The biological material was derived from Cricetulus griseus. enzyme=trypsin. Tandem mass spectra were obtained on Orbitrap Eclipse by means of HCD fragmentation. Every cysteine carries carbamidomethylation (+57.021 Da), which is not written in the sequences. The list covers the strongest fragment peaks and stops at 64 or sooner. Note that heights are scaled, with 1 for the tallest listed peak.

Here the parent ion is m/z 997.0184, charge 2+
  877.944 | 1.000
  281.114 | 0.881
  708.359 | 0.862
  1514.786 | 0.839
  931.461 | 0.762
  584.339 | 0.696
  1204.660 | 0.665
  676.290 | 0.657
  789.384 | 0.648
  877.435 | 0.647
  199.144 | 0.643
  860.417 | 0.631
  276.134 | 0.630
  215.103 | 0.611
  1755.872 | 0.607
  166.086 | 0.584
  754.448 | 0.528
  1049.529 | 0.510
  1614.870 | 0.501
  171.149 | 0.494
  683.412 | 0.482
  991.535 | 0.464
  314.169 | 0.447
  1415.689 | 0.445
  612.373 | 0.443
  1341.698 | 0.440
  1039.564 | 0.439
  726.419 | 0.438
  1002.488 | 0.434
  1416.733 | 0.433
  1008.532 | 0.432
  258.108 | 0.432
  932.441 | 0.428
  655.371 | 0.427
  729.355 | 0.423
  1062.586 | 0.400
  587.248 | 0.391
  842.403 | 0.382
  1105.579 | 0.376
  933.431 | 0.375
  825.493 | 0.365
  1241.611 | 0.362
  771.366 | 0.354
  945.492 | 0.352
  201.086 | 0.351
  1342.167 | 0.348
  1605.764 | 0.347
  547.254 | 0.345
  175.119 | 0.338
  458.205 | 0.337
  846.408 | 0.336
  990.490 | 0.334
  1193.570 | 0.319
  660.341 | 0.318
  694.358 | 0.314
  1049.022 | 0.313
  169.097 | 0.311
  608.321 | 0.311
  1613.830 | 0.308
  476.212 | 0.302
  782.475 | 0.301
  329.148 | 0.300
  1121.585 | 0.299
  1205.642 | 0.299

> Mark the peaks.
166.086 → y1+ +F
281.114 → y2+ +D
991.535 → y9+
1062.586 → y10+ +A
1204.660 → y12+ +AA
201.086 → b2+ +EA
476.212 → b4+ +FQ
676.290 → b6+ +EA
789.384 → b7+ +L
860.417 → b8+ +A
931.461 → b9+ +A
1002.488 → b10+ +A
1415.689 → b14+
708.359 → b14++
1514.786 → b15+ +V
1613.830 → b16+ +V
458.205 → b4-H2O+
587.248 → b5-H2O+
771.366 → b7-H2O+
842.403 → b8-H2O+
314.169 → internal EAL

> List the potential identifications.
EAFQEALAAAGDKLVVVDF
Certainty: 99%
Other candidates: none in contention

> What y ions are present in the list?
y1, y2, y9, y10 and y12.

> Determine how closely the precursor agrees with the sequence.
Theoretical m/z 997.0175; mass error +0.9 ppm.

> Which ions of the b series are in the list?
b2, b4, b6, b7, b8, b9, b10, b14, b15 and b16.

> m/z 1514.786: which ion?
The peak at m/z 1514.786 is b15+: the first 15 residues (EAFQEALAAAGDKLV), charge 1+.